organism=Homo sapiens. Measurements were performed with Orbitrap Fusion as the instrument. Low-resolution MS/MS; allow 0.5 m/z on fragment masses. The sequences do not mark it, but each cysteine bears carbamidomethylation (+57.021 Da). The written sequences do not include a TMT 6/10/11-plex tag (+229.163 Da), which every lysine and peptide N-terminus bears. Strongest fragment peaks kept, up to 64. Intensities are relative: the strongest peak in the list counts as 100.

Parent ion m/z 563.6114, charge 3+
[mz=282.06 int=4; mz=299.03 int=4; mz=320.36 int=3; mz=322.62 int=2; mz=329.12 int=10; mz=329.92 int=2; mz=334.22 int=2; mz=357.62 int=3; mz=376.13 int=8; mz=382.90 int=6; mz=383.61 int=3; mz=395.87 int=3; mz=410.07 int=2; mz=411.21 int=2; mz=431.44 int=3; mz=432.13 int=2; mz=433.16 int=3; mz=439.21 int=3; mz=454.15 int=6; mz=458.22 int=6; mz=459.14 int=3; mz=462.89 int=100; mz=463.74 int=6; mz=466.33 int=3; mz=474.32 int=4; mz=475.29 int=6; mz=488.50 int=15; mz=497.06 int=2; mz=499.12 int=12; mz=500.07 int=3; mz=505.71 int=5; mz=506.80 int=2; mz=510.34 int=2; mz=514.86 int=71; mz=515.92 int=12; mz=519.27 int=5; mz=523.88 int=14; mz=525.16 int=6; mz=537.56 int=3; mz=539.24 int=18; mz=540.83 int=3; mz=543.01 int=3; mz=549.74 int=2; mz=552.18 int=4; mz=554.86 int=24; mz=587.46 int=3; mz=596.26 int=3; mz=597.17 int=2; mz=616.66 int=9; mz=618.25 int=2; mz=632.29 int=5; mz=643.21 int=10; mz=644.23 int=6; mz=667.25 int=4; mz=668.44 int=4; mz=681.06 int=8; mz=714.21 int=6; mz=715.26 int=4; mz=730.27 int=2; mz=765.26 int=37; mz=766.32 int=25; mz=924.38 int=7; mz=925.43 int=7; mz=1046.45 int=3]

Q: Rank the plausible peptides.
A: EAS(+79.97)PAPLAQGEPGR (confidence 0.99)

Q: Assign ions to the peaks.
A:
329.12,y3
458.22,y4
643.21,y6
714.21,y7
357.62,y7++
924.38,y9
462.89,y9++
765.26,b5
488.50,b7++
1046.45,b8
523.88,b8++
681.06,b11++
499.12,b3-H3PO4
596.26,b4-H3PO4
667.25,b5-H3PO4
439.21,b7-H3PO4++
514.86,b8-H2O++
539.24,b9-H3PO4++
616.66,b10++ or y13-H3PO4++
500.07,b3-H3PO4 iso1

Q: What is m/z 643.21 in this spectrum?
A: For m/z 643.21, the assignment is y6: the last 6 residues (QGEPGR), charge 1+.

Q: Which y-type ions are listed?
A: y3, y4, y6, y7 and y9.

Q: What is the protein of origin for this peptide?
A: PHD and RING finger domain-containing protein 1 (PHRF1, Q9P1Y6), residues 1200 to 1213.